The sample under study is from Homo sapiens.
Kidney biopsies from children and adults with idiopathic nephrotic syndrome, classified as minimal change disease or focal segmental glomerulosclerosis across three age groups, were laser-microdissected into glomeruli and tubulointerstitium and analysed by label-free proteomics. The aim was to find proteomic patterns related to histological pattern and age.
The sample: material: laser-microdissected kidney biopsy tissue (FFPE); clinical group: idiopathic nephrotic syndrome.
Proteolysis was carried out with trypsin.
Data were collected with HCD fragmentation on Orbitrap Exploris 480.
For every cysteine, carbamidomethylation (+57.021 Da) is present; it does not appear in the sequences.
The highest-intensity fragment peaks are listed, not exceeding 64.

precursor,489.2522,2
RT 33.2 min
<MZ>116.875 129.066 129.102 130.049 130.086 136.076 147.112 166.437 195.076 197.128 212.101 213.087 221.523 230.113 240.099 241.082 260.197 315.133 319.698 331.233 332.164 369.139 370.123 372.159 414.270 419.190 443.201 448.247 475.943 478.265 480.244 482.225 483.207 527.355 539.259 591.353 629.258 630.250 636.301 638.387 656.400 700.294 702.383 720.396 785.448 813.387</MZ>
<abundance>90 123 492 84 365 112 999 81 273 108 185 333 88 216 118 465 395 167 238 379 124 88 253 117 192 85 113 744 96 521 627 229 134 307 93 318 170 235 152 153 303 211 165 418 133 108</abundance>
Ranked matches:
1. QEELM(ox)ALK (prob. 0.99)
Modifications: oxidation on M5 | Molecular formula: C41H72N10O15S | Precursor error: -0.1 ppm | Bonds covered: 6 of 7 | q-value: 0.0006 | Species: Homo sapiens | Precursor neutral mass: 976.490 Da
Ion assignments: 147.112 (y1 +K); 260.197 (y2 +L); 331.233 (y3 +A); 478.265 (y4 +M(ox)); 591.353 (y5 +L); 720.396 (y6 +E); 129.102 (y1-18); 130.086 (y1-17); 414.270 (y4-64); 527.355 (y5-64); 656.400 (y6-64); 702.383 (y6-18); 240.099 (b2-18); 241.082 (b2-17); 369.139 (b3-18); 370.123 (b3-17); 482.225 (b4-18); 483.207 (b4-17); 629.258 (b5-18); 700.294 (b6-18); 813.387 (b7-18); 230.113 (a2); 480.244 (precursor-18^2+); 332.164 (int(LM(ox)A))